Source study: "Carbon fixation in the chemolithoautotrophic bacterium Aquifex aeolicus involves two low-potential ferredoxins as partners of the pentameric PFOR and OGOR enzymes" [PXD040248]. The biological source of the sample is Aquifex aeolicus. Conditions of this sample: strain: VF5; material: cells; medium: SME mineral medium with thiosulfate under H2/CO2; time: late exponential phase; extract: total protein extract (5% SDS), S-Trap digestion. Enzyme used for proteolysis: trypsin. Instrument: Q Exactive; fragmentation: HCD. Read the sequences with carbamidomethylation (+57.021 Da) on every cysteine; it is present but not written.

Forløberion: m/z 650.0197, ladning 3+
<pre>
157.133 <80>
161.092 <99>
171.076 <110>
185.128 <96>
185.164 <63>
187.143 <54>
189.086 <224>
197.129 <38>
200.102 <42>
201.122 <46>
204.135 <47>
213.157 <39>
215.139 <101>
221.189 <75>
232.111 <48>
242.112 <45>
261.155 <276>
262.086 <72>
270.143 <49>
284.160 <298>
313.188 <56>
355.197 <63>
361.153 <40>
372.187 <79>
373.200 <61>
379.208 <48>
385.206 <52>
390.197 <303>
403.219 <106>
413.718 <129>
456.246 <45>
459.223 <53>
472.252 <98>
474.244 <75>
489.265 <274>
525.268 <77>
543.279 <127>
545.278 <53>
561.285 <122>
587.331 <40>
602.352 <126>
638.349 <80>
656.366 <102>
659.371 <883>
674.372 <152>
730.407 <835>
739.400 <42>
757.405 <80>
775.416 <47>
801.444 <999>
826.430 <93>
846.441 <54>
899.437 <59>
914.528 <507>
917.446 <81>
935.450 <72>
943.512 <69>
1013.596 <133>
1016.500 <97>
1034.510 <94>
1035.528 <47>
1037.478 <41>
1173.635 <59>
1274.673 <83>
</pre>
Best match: STLTSAITCVLAAGLVEGGK, confident
Formula: C83H146N22O29S | Calculated mass: 1947.0347 Da | Mass error: +1.3 ppm | Share of listed intensity explained: 83% | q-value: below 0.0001 | Protein: Elongation factor Tu (tufA, O66429) | Position in protein: 26-45 | Organism: Aquifex aeolicus | Neutral mass: 1947.037 Da | Residues the ladder does not order: S1-T2, L3-T4, S5-A6, G19-K20
Labelled peaks:
int. AI-CO: 157.133
a2: 161.092
b2-H2O: 171.076
int. AI: 185.128
int. VL-CO: 185.164
int. TL-CO: 187.143
b2: 189.086
int. TL-H2O: 197.129
int. AAG: 200.102
y2: 204.135
int. VL: 213.157
int. TL: 215.139
y3: 261.155
int. TC: 262.086
b3-H2O: 284.160
int. LAAG: 313.188
int. TCV: 361.153
y4-H2O: 372.187
b4-H2O: 385.206
y4: 390.197
b4: 403.219
y5: 489.265
b6-H2O: 543.279
b6: 561.285
y6: 602.352
b7-H2O: 656.366
y7: 659.371
b7: 674.372
y8: 730.407
b8-H2O: 757.405
b8: 775.416
y9: 801.444
y10: 914.528
b9-H2O: 917.446
b9: 935.450
y11: 1013.596
b10-H2O: 1016.500
b10: 1034.510
y12: 1173.635
y13: 1274.673